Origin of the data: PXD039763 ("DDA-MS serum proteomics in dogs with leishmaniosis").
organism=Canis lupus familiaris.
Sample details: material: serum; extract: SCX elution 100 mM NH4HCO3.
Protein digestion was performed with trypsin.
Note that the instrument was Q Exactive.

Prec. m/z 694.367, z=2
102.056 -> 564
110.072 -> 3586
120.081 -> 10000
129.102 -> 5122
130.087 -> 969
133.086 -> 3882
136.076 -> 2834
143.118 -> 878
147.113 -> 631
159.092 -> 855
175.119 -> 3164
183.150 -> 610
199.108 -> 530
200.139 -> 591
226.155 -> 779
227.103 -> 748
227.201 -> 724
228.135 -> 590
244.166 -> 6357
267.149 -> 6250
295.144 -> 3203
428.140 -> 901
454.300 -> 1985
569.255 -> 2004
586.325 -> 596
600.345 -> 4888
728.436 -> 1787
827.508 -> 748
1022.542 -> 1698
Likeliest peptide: FFAPENLDPIPK
Probability: 90%
PTMs: none
Elemental formula: C67H98N14O18
Explained intensity: 62%
Cleavages seen: 5 of 11
Specificity: one end was not made by the enzyme
Order not shown by the fragments: P4-D8, P9-I10
Fragment ions: 147.113 y1 | 244.166 y2 | 454.300 y4 | 1022.542 y9 | 295.144 b2 | 129.102 y1-18 | 130.087 y1-17 | 226.155 y2-18 | 267.149 a2 | 199.108 int(PE-28) | 200.139 int(NL-28) | 227.103 int(PE) | 228.135 int(NL) | 569.255 int(PENLD) | 102.056 Imm-E | 120.081 Imm-F